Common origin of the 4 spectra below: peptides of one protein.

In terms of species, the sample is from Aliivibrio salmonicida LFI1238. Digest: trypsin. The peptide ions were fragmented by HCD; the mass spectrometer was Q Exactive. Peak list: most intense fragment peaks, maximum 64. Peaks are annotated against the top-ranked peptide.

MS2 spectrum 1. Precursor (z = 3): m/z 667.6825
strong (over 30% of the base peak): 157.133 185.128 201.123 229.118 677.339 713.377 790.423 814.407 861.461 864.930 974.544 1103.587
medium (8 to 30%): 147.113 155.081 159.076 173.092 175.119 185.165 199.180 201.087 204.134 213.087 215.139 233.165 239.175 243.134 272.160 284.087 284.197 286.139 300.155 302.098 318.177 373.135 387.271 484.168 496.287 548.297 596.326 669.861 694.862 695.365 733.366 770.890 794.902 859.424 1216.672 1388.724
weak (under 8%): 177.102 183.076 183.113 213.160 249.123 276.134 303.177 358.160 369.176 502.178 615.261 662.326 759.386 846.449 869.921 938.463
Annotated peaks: 147.113 = y1 +K; 548.297 = y4 +NMR; 677.339 = y5 +E; 790.423 = y6 +I; 861.461 = y7 +A; 974.544 = y8 +L; 1103.587 = y9 +E; 1216.672 = y10 +I; 1388.724 = y12 +GD; 694.862 = y12 2+; 759.386 = y13 2+ +E; 794.902 = y14 2+ +A; 859.424 = y15 2+ +E; 185.128 = b2 +AL; 284.197 = b3 +V; 157.133 = a2; 173.092 = internal EA-CO; 183.076 = internal EA-H2O; 185.165 = internal LV-CO; 201.087 = internal EA; 201.123 = internal VE-CO; 213.160 = internal LV; 215.139 = internal IE-CO; 229.118 = internal VE; 243.134 = internal IE; 284.087 = internal EGD-H2O; 286.139 = internal GDI; 300.155 = internal VEA; 302.098 = internal EGD; 358.160 = internal DIE; 373.135 = internal AEGD; 695.365 = y12 2+ isotope
Peptide: ALVEAEGDIELAIENMRK
Match confidence: 99%

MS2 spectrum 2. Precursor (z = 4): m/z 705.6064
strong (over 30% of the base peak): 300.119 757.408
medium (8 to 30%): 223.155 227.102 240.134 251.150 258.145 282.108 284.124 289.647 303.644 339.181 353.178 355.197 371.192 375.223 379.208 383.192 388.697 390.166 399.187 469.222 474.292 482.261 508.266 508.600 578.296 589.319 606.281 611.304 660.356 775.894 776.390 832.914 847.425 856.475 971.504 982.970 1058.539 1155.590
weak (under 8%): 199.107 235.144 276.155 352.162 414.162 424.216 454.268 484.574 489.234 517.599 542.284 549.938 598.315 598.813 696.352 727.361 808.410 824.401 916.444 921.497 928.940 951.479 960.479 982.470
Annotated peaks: 276.155 = y2 +EK; 375.223 = y3 +V; 474.292 = y4 +V; 589.319 = y5 +D; 660.356 = y6 +A; 757.408 = y7 +P; 379.208 = y7 2+; 856.475 = y8 +V; 971.504 = y9 +D; 1058.539 = y10 +S; 1155.590 = y11 +P; 578.296 = y11 2+; 251.150 = b2 +HI; 469.222 = b4 +AM[Oxidation]; 606.281 = b5 +H; 303.644 = b5 2+; 353.178 = b6 2+ +V; 776.390 = b7 +A; 388.697 = b7 2+; 847.425 = b8 +A; 424.216 = b8 2+; 484.574 = b13 3+; 775.894 = b14 2+ +V; 517.599 = b14 3+; 832.914 = b15 2+ +N; 982.470 = b18 2+ +PSD; 258.145 = y2-H2O; 542.284 = b5-CH4SO; 916.444 = b9-H2O; 824.401 = b15-NH3 2+; 223.155 = a2; 199.107 = internal PE-CO; 227.102 = internal PE; 282.108 = internal PSD-H2O; 284.124 = internal PAD; 300.119 = internal PSD; 355.197 = internal KPE; 383.192 = internal DVPA; 390.166 = internal PEY; 399.187 = internal PSDV; 414.162 = internal NPSD; 482.261 = internal PADVV; 489.234 = internal PEYV; 611.304 = internal PADVVE; 982.970 = b18 2+ isotope
Peptide: HIAM[Oxidation]HVAASKPEYVNPSDVPADVVEK
Match confidence: 99%

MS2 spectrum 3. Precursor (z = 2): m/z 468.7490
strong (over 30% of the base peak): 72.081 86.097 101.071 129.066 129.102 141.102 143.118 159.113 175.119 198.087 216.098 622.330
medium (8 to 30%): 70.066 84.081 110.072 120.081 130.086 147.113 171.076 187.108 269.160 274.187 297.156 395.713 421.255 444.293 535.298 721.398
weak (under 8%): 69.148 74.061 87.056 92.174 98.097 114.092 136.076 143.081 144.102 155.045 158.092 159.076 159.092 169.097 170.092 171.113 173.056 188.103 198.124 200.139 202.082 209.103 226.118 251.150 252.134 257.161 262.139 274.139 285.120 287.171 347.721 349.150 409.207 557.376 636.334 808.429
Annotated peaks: 175.119 = y1 +R; 274.187 = y2 +V; 421.255 = y3 +F; 535.298 = y4 +N; 622.330 = y5 +S; 721.398 = y6 +V; 808.429 = y7 +S; 129.066 = b2 +GA; 216.098 = b3 +S; 158.092 = y1-NH3; 257.161 = y2-NH3; 395.713 = y7-H2O 2+; 198.087 = b3-H2O; 297.156 = b4-H2O; 101.071 = a2; 188.103 = a3; 159.076 = internal AS; 159.113 = internal SV-CO; 169.097 = internal SV-H2O; 187.108 = internal SV; 202.082 = internal SN; 274.139 = internal SVS; 349.150 = internal SNF; 72.081 = imm V; 87.056 = imm N; 120.081 = imm F
Peptide: GASVSNFVR
Match confidence: 99%

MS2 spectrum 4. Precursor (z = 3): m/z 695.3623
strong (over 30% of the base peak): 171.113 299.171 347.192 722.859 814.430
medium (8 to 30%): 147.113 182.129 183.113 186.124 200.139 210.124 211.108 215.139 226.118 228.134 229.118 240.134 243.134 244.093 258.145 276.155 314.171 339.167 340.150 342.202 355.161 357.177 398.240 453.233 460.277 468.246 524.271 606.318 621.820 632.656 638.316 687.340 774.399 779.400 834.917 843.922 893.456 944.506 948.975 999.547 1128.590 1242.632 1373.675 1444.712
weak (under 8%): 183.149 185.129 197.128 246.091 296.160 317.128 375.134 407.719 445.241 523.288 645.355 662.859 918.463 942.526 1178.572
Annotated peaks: 147.113 = y1 +K; 276.155 = y2 +E; 347.192 = y3 +A; 460.277 = y4 +I; 814.430 = y7 +PQE; 407.719 = y7 2+; 942.526 = y8 +K; 999.547 = y9 +G; 1128.590 = y10 +E; 1242.632 = y11 +N; 621.820 = y11 2+; 1373.675 = y12 +M; 687.340 = y12 2+; 1444.712 = y13 +A; 722.859 = y13 2+; 779.400 = y14 2+ +I; 843.922 = y15 2+ +E; 893.456 = y16 2+ +V; 171.113 = b2 +AV; 299.171 = b3 +Q; 398.240 = b4 +V; 258.145 = y2-H2O; 834.917 = y15-H2O 2+; 948.975 = y17-NH3 2+; 185.129 = internal IA; 186.124 = internal GK; 200.139 = internal VQ-CO; 211.108 = internal VE-H2O; 215.139 = internal EI-CO; 226.118 = internal PQ; 228.134 = internal VQ; 229.118 = internal VE; 243.134 = internal EI; 244.093 = internal NE; 246.091 = internal MN; 296.160 = internal EIA-H2O; 314.171 = internal EIA; 317.128 = internal AMN; 339.167 = internal QVE-H2O; 342.202 = internal VEI; 355.161 = internal PQE; 357.177 = internal QVE; 375.134 = internal MNE; 468.246 = internal PQEI
Peptide: AVQVEIAMNEGKPQEIAEK
Match confidence: 99%
Likely also present: LPSM[Oxidation]GIELSGPGSK (2+, m/z 694.86): 445.241 = y5; 645.355 = y7; 774.399 = y8; 944.506 = y10; 1178.572 = y12

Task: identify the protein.
Elongation factor Ts (tsf, B6EK56).

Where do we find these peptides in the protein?
ALVEAEGDIELAIENMRK (26-43), HIAMHVAASKPEYVNPSDVPADVVEK (167-192), AVQVEIAMNEGKPQEIAEK (195-213), GASVSNFVR (249-257).

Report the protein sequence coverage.
Sequence coverage: 72/282 residues, 26%.